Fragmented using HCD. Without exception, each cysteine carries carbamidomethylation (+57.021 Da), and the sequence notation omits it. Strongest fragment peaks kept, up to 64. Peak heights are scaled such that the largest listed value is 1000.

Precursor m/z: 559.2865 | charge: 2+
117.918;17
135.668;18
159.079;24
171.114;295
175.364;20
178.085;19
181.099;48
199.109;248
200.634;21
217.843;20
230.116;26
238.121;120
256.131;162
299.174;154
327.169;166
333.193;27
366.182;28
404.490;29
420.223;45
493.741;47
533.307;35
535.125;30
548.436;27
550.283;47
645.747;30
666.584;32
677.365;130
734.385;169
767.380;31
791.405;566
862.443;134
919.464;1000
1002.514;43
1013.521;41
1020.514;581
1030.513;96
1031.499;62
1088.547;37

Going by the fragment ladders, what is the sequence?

The precursor has m/z 559.2865 and charge 2+, which gives a neutral mass of 1116.558 Da.

The y series goes from the C-terminus, and its starting value is water plus a proton (19.018):
y(n) 333.193: +314.175 = possibly K + W
y(n) 420.223: +87.030 = S
y(n) 533.307: +113.084 = L/I
y(n) 677.365: +144.058 = possibly G + S
y(n) 734.385: +57.020 = G
y(n) 791.405: +57.020 = G
y(n) 862.443: +71.038 = A
y(n) 919.464: +57.021 = G
y(n) 1020.514: +101.050 = T
How far from the last y ion to MH+? 97.05 = P

b ladder as read from the N-terminus, with a proton (1.007) as the base:
b2 199.109: +198.102 = possibly P + T
b3 256.131: +57.022 = G
b4 327.169: +71.038 = A

Putting the steps together: PTGAGG<144.058>LS<314.175>. This is not a full sequence. L = Leu or Ile.

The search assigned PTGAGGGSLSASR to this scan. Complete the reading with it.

GS weighs 144.053, for the gap of 144.058.
ASR weighs 314.170, for the gap of 314.175.
The whole peptide comes to 1116.552 Da, against 1116.558 measured.

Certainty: 99%
Ion assignments:
mz,ion
333.193,y(3)
420.223,y(4)
533.307,y(5)
677.365,y(7)
734.385,y(8)
791.405,y(9)
862.443,y(10)
919.464,y(11)
1020.514,y(12)
199.109,b(2)
256.131,b(3)
327.169,b(4)
1002.514,y(12)-H2O
181.099,b(2)-H2O
238.121,b(3)-H2O
366.182,b(5)-H2O
767.380,b(10)-H2O
171.114,a(2)
299.174,a(4)
550.283,parent-H2O++
159.079,int(TG)
230.116,int(TGA)